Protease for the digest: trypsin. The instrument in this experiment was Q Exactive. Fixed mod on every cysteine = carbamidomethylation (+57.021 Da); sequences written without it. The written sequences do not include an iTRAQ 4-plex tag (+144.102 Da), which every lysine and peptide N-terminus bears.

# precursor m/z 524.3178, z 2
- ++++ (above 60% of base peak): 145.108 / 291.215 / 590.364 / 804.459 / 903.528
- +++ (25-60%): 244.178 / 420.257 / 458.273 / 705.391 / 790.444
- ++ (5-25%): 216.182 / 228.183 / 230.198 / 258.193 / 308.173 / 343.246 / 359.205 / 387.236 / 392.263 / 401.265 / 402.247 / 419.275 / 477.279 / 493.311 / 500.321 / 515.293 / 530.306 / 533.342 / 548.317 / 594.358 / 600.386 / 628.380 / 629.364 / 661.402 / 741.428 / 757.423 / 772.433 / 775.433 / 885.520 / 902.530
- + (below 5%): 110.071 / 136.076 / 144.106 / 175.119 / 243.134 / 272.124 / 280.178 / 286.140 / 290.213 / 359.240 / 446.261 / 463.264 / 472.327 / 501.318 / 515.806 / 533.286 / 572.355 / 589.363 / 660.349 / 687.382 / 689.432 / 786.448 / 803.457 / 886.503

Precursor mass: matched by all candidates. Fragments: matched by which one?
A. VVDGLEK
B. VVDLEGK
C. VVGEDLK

Choose A, VVDGLEK. Tally of matched b and y ions: 12 for A, 9 for B and 6 for C.

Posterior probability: 0.99
Interpreted peaks:
y(4) 590.364
y(1) 291.215
cleaved tag 145.108
y(6) 804.459
y(5) 705.391
b(3) 458.273
b(1) 244.178
y(2) 420.257
y(2)-H2O 402.247
a(1) 216.182
b(4) 515.293
y(3) 533.342
b(5) 628.380
b(6) 757.423
b(2) 343.246
a(5) 600.386
y(6)-H2O 786.448
internal LE 243.134
precursor-NH3^2+ 515.806
internal VDG 272.124
y(5)-H2O 687.382
y(4)-H2O 572.355
internal DGL 286.140